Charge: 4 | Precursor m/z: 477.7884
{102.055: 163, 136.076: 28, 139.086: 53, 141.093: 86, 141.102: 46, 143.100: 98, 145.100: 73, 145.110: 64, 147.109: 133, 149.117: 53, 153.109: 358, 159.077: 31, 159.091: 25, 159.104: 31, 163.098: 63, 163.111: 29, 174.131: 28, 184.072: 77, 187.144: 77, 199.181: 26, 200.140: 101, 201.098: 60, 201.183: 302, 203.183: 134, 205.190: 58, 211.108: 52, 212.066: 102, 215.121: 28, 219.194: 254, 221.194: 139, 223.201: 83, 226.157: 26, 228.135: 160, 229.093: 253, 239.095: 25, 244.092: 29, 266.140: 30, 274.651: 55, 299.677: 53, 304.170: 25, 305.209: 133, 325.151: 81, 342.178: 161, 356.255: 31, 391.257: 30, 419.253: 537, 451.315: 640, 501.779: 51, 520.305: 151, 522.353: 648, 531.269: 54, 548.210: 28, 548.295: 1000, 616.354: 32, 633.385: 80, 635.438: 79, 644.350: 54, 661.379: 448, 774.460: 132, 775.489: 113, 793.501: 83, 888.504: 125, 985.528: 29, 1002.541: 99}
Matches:
1) (itraq8)-NELINNLGTIAK(itraq8) - 99%
Mods: an iTRAQ 8-plex tag on the N-terminus and an iTRAQ 8-plex tag on K12 | Theoretical neutral mass: 1907.1301 Da | Error: -3.0 ppm | Cleavages seen: 10 of 11 | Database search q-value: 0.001 | Order not fixed by the main ion series: G8-T9
Fragment annotation:
548.295,b2
522.353,y2
451.315,y1
419.253,b1
661.379,b3
229.093,int(NN)
102.055,imm E
342.178,int(INN)
228.135,int(IN)
520.305,a2
305.209,tag ion
774.460,b4
888.504,b5
775.489,y5-H2O
200.140,int(IN-CO)
1002.541,b6
793.501,y5
633.385,a3
635.438,y3
201.098,int(NN-CO)
644.350,b3-NH3
531.269,b2-NH3
159.077,int(GT)
391.257,a1
985.528,b6-NH3

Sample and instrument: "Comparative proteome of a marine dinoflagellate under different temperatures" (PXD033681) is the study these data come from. Taxonomy: Prorocentrum donghaiense. The study asks how temperature changes the proteome of the marine dinoflagellate Prorocentrum donghaiense. Cultures were acclimated semi-continuously at 19, 22, 25 and 28 °C, and two biological replicates per temperature were combined in one iTRAQ 8-plex set that was fractionated before LC-MS/MS. Sample conditions: material: cells; medium: K medium in filtered seawater (30 psu); itraq mix: 19, 22, 25 and 28 °C, two biological replicates each. Digest: trypsin. Spectra from Q Exactive, fragmentation method HCD.